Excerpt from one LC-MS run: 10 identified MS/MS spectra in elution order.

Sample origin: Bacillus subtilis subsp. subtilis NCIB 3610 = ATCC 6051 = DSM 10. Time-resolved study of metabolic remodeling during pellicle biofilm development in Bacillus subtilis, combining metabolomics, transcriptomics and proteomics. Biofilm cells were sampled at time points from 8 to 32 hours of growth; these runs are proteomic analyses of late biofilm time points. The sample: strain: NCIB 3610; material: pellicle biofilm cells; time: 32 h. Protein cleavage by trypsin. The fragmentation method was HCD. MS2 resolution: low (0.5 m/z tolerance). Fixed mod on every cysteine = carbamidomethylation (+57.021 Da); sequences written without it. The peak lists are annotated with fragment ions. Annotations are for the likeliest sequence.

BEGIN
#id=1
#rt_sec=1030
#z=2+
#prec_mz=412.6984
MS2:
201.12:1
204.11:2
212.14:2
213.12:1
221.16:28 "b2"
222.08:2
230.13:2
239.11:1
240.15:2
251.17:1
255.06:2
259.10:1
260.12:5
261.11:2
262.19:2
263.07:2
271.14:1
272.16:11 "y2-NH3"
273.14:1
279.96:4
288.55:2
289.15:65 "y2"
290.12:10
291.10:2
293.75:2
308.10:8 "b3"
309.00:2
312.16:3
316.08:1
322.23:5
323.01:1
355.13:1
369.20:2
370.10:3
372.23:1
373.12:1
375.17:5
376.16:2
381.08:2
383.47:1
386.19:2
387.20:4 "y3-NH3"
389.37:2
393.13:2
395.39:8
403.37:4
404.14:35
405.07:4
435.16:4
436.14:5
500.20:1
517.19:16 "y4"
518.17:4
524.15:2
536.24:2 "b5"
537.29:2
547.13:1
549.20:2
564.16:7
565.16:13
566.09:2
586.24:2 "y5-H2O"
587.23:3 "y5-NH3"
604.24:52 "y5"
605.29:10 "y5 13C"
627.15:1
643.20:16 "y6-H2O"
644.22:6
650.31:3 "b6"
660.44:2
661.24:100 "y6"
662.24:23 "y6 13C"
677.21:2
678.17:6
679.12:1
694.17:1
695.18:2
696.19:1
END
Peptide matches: {"YGSIDNR": "99%"}
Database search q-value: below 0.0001; Stretches of unproven order: I4-D5

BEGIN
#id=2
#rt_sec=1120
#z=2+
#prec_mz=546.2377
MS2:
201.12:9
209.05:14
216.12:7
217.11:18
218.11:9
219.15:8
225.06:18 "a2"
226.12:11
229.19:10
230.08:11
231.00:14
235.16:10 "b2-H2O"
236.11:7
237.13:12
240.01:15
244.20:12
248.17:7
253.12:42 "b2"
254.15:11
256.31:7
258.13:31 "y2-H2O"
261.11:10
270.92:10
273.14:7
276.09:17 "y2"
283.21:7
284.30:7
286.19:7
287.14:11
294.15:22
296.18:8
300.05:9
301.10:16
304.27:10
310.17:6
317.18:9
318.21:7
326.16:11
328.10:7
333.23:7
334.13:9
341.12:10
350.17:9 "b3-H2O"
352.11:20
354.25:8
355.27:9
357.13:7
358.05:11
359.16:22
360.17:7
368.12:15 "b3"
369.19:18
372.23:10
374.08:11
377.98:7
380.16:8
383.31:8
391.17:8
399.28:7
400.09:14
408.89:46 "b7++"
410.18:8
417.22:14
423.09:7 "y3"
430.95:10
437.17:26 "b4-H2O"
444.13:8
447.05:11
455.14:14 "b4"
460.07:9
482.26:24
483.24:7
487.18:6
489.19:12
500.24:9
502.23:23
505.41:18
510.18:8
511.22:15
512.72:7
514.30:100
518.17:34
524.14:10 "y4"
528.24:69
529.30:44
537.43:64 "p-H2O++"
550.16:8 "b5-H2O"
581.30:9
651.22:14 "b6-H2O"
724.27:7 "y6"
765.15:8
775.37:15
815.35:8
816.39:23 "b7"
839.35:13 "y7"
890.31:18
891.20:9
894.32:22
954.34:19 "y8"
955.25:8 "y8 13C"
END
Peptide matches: {"HDDSITM[Oxidation]EK": "99%"}
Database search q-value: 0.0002; Stretches of unproven order: E8-K9

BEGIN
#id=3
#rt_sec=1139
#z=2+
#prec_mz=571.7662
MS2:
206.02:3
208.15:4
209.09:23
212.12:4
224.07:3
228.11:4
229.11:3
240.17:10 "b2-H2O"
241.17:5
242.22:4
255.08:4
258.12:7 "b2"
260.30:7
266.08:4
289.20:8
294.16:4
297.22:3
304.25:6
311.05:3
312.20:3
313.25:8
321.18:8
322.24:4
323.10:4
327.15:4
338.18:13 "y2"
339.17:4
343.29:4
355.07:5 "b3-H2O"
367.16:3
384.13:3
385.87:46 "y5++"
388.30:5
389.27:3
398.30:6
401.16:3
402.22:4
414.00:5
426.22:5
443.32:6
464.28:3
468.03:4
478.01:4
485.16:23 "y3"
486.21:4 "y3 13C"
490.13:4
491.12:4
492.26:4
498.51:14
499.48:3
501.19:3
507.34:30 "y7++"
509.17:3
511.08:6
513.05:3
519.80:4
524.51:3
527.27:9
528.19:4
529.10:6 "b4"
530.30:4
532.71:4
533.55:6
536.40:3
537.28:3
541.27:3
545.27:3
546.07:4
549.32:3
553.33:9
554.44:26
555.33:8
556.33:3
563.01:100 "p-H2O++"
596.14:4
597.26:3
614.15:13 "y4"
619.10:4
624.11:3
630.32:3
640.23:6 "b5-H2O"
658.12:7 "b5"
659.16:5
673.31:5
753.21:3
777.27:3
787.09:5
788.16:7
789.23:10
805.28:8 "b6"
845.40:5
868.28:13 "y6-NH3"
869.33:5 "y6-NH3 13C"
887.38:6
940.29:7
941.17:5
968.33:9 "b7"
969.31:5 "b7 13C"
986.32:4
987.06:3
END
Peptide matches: {"EQDREFYR": "99%"}
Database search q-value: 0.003; Stretches of unproven order: none

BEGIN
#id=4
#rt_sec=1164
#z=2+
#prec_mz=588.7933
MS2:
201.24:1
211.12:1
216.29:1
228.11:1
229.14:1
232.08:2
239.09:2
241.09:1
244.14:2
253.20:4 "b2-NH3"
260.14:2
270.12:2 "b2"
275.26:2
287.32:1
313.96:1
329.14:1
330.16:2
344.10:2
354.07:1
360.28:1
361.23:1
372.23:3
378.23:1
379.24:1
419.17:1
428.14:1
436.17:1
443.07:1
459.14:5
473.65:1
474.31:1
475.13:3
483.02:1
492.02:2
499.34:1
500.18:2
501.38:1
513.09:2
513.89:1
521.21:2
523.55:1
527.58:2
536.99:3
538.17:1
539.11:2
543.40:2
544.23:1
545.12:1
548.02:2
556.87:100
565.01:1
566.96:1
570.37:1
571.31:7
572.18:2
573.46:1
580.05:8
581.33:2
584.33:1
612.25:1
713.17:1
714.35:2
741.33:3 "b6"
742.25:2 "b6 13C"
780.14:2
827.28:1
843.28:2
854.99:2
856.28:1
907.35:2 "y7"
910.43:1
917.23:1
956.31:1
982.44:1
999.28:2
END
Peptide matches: {"IRENVENM[Oxidation]R": "90%"}
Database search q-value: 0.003; Stretches of unproven order: I1-R2, E3-E6, N7-R9

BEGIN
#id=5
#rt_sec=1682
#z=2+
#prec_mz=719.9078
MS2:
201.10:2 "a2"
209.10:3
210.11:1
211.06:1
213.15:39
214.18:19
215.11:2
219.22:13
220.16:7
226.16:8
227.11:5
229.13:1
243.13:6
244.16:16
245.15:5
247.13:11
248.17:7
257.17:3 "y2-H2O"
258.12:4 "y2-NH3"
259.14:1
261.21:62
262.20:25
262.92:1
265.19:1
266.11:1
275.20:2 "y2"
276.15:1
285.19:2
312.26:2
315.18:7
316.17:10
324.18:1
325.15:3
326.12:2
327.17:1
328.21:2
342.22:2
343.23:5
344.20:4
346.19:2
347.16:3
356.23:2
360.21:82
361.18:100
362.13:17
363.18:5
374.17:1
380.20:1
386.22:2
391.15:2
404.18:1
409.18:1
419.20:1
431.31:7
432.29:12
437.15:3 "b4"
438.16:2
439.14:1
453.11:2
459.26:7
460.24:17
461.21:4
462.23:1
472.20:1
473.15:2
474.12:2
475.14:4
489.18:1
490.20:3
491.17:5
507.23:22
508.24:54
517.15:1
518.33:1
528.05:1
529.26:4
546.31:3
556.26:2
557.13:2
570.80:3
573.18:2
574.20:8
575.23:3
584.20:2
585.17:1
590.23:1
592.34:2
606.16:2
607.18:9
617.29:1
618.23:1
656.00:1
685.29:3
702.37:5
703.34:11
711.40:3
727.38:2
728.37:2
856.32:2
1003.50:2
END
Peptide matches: {"EVAHFKPIIEQK": "90%"}
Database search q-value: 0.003; Stretches of unproven order: E1-H4, F5-E10, Q11-K12

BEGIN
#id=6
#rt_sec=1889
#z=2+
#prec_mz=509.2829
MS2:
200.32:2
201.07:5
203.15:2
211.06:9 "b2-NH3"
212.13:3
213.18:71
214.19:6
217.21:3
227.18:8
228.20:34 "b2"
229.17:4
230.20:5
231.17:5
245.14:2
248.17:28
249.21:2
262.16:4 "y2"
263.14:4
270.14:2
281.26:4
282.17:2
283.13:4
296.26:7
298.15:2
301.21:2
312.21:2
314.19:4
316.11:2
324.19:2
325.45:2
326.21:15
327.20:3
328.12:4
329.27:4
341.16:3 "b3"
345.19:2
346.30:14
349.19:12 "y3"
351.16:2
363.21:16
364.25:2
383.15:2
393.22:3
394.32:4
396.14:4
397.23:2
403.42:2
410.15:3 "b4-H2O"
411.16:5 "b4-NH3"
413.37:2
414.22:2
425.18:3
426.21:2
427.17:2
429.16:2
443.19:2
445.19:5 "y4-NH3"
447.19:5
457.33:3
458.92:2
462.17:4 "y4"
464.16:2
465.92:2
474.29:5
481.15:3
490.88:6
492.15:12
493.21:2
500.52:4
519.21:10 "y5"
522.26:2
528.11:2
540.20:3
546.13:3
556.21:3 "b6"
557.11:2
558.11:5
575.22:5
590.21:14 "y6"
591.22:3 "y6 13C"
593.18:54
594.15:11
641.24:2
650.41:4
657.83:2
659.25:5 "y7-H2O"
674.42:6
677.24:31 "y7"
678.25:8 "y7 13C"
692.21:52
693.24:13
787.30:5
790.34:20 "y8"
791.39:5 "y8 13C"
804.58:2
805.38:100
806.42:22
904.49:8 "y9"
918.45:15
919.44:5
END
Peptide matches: {"LNISAGISDK": "99%"}
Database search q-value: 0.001; Stretches of unproven order: D9-K10

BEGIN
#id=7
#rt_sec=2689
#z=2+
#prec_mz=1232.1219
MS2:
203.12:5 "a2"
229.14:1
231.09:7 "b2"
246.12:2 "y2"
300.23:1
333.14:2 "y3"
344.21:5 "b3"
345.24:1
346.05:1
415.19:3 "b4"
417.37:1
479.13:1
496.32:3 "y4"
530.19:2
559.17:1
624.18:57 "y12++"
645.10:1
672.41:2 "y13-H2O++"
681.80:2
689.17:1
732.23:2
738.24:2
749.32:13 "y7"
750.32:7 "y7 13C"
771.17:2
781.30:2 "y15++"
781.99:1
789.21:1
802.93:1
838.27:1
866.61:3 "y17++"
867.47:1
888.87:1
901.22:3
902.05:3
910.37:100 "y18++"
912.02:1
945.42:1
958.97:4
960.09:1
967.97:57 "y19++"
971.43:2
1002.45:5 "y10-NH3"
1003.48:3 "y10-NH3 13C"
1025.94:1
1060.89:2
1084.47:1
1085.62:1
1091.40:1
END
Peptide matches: {"MVIADDSGLSIDNLGGRPGVYSAR": "99%"}
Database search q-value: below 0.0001; Stretches of unproven order: M1-V2, G8-L9, S10-D12, N13-R17, P18-V20, A23-R24

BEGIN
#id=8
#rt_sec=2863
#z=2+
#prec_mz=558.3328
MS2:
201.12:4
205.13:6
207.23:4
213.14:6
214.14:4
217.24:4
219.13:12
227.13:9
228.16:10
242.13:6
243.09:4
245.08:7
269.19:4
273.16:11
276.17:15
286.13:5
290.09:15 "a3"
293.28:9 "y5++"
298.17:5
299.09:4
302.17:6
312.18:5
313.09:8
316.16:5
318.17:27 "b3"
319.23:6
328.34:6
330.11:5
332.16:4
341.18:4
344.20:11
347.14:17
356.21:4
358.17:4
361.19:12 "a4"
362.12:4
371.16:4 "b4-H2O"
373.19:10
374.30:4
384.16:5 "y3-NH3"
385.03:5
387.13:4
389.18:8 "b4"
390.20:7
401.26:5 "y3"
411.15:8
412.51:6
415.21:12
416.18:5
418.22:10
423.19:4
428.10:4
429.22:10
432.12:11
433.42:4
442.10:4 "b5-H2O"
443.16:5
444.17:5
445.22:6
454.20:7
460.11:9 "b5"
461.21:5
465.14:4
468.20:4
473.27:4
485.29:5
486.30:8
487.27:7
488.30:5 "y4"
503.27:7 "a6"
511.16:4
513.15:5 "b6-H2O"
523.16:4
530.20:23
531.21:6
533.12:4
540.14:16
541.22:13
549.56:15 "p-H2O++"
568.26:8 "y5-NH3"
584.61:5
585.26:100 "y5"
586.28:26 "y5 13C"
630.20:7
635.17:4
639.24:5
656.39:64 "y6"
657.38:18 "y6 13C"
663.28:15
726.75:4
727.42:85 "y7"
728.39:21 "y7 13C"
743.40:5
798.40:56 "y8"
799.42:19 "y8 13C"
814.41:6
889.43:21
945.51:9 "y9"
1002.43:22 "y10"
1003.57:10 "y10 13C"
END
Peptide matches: {"LGFAAAPSLLR": "99%"}
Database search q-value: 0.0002; Stretches of unproven order: L9-R11

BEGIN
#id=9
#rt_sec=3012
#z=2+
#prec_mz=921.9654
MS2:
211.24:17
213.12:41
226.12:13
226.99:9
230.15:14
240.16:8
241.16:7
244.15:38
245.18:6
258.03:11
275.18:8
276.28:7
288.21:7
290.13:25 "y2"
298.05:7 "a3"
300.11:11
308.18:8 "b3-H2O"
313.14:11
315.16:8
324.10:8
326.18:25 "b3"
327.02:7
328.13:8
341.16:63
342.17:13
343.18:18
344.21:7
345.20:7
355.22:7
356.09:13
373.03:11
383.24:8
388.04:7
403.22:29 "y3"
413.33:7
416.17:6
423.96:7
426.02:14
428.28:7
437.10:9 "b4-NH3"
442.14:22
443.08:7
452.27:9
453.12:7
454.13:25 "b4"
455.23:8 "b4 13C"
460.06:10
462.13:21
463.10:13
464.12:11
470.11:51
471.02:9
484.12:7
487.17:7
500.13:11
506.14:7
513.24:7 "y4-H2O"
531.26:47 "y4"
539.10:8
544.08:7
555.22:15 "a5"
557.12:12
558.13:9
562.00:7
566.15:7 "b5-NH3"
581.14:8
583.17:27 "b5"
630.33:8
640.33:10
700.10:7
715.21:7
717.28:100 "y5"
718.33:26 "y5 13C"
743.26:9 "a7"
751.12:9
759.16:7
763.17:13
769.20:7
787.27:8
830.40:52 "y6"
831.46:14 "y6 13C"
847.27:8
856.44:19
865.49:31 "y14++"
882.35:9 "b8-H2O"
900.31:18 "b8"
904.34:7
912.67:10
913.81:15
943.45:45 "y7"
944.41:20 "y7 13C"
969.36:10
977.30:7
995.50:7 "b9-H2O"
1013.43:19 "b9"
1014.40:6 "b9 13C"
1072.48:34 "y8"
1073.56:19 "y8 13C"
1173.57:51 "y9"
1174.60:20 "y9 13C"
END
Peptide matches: {"LPDQESTELIWQIDR": "99%"}
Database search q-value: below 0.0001; Stretches of unproven order: P2-D3, D14-R15

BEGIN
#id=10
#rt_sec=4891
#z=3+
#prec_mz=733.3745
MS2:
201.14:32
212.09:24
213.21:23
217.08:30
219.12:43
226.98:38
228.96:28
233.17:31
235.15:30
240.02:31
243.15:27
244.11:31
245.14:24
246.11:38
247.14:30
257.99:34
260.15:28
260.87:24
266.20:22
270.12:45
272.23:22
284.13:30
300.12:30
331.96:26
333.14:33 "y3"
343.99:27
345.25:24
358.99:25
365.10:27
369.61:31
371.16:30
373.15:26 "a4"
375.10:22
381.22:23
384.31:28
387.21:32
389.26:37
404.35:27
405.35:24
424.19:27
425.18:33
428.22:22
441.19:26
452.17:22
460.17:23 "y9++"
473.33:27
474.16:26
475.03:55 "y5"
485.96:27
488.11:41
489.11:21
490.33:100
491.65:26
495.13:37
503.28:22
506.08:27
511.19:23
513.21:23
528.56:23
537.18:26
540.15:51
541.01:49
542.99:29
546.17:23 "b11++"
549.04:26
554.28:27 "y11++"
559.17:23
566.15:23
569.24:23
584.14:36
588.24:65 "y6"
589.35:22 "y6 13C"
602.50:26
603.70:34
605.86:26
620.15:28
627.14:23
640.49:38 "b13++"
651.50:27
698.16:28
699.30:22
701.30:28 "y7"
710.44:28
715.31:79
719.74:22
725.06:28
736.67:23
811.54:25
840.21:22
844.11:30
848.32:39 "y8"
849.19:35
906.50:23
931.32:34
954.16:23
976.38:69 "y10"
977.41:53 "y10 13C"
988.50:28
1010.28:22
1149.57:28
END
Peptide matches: {"VSTICIGMAASMGAFLLAAGEK": "90%"}
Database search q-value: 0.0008; Stretches of unproven order: V1-S11, G20-K22